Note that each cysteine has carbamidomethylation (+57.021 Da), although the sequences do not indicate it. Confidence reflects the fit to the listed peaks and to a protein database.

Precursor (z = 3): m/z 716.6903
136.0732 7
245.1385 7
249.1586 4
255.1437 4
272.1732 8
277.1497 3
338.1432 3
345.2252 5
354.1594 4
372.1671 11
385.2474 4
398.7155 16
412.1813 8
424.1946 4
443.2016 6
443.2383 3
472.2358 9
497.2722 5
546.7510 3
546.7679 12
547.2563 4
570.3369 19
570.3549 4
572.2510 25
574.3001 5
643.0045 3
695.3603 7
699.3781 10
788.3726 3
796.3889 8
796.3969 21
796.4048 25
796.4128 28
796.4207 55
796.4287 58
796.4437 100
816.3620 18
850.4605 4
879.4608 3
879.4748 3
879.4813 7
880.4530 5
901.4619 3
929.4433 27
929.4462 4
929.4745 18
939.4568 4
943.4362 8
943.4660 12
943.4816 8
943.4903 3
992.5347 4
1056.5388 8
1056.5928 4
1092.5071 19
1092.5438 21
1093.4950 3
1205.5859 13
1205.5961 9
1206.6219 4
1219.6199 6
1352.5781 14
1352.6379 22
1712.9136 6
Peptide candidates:
#1 AYHAEPFIYLM(+15.99)PEGQLPR: 0.99
PTMs: oxidation on M11
Elemental formula: C100H146N24O27S
Monoisotopic mass: 2147.0510 Da
Observed mass: 2147.049 Da
Order taken from the database: A1-H3, P6-F7, G14-L16, P17-R18
Ion assignments: Imm-Y at 136.0732, y2-NH3 at 255.1437, y2 at 272.1732, HAE internal at 338.1432, b3-H2O at 354.1594, b3 at 372.1671, y7++ at 398.7155, PEGQ internal at 412.1813, b4 at 443.2016, y8++ at 472.2358, b9++ at 546.7679, y5 at 570.3369, b5 at 572.2510, p-CH4SO+++ at 695.3603, y6 at 699.3781, a7 at 788.3726, y7 at 796.4287, b7 at 816.3620, y8-CH4SO at 879.4608, y15-NH3++ at 880.4530, b8 at 929.4462, y8 at 943.4660, y9 at 1056.5388, b9 at 1092.5071, b10 at 1205.5961, y10 at 1219.6199, b11 at 1352.6379

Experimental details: Proteolytic enzyme: trypsin. These spectra were measured on TripleTOF 5600.